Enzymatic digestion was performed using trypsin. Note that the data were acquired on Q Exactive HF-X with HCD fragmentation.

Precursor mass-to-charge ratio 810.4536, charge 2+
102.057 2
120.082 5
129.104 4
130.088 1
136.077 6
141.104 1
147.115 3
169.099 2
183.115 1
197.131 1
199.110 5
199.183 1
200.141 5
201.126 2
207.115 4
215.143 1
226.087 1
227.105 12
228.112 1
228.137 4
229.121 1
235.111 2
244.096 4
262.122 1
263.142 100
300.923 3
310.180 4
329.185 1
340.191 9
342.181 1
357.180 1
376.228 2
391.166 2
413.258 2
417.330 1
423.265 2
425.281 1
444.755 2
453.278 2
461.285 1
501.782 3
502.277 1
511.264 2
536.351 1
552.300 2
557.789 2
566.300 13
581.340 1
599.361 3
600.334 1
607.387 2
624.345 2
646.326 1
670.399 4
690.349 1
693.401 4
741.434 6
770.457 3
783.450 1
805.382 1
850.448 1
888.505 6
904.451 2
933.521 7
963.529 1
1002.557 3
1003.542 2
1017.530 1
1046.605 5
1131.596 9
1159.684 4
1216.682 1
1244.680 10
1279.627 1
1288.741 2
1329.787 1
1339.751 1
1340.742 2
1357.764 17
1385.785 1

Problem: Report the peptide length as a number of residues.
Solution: Residues: 16.

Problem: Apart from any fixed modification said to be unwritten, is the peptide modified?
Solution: Modifications to report: none.

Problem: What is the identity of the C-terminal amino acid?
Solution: Phenylalanine, i.e. F.

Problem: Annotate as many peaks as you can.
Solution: 263.142: y2 +PF, 376.228: y3 +I, 200.141: b2 +KA, 413.258: b5 +AAA, 599.361: b7 +SV, 670.399: b8 +A, 741.434: b9 +A, 888.505: b10 +F, 444.755: b10^2, 1002.557: b11 +N, 501.782: b11^2, 1131.596: b12 +E, 566.300: b12^2, 1244.680: b13 +L, 1357.764: b14 +I, 1003.542: y9-H2O, 183.115: b2-NH3, 557.789: b12-NH3^2, 1339.751: b14-H2O, 1340.742: b14-NH3, 1216.682: a13, 226.087: NE-H2O internal, 244.096: NE internal, 262.122: FN internal, 329.185: AASV internal, 357.180: NEL internal, 391.166: FNE internal, 453.278: ELIP internal, 102.057: imm. E, 120.082: imm. F

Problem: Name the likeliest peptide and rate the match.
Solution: KAAAASVAAFNELIPF
ID confidence: secure